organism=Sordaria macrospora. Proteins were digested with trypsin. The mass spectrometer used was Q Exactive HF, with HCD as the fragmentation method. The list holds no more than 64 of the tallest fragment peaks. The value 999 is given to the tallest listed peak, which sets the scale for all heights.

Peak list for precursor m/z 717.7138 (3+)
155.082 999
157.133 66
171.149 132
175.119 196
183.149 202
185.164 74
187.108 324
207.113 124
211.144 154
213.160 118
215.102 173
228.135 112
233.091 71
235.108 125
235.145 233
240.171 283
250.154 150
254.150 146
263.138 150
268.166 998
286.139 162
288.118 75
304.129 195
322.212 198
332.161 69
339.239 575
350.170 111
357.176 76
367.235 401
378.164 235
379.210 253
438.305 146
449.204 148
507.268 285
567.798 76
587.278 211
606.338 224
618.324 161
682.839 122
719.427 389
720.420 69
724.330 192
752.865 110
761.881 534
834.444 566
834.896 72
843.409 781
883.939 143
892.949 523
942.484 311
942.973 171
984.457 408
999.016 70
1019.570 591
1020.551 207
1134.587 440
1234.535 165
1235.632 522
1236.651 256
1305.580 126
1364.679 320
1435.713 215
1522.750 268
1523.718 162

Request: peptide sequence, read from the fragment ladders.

A precursor at m/z 717.7138 with charge 3+ means a neutral mass of 2150.120 Da.

y series read C-terminus first; origin at water plus a proton (19.018):
y1 175.119: +156.101 = R
y3 379.210: +204.091 = a gap consistent with F + G
y4 507.268: +128.058 = Q
y5 606.338: +99.070 = V
y6 719.427: +113.089 = L/I
y7 834.444: +115.017 = D
y9 1019.570: +185.126 = a gap consistent with G + K
y10 1134.587: +115.017 = D
y11 1235.632: +101.045 = T
y12 1364.679: +129.047 = E
y13 1435.713: +71.034 = A
y14 1522.750: +87.037 = S
The whole peptide (MH+) lies 628.38 above the last y ion, matching an unresolved gap

From a start of one proton (1.007), the b ions read from the N-terminal end:
b2 155.082: +154.075 = a gap consistent with G + P
b3 268.166: +113.084 = L/I
b4 367.235: +99.069 = V

Between the cleavages of b 367.235 and y 1522.750, by the precursor mass: 262.15 = a gap consistent with V + Y

These singly charged ions give only part of the sequence: [154.075 Da]LV[262.15 Da]SAETD[185.126 Da]DLVQ[204.091 Da]R. I and L are not distinguished.

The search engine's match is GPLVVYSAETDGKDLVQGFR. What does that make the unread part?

- GP: calculated 154.074, observed 154.075
- VY: calculated 262.132, observed 262.15
- GK: calculated 185.116, observed 185.126
- GF: calculated 204.090, observed 204.091
The peptide's calculated mass is 2150.101 Da.

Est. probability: 0.90
Labelled peaks:
175.119: y1
379.210: y3
507.268: y4
606.338: y5
719.427: y6
834.444: y7
1019.570: y9
1134.587: y10
567.798: y10²⁺
1235.632: y11
618.324: y11²⁺
1364.679: y12
682.839: y12²⁺
1435.713: y13
1522.750: y14
761.881: y14²⁺
843.409: y15²⁺
892.949: y16²⁺
942.484: y17²⁺
999.016: y18²⁺
155.082: b2
268.166: b3
367.235: b4
752.865: y14-H2O²⁺
834.896: y15-NH3²⁺
883.939: y16-H2O²⁺
250.154: b3-H2O
240.171: a3
339.239: a4
183.149: PL-CO internal
185.164: LV-CO internal
211.144: PL internal
213.160: LV internal
228.135: VQ internal
235.145: VY-CO internal
263.138: VY internal
288.118: SAE internal
332.161: VYS-H2O internal
350.170: VYS internal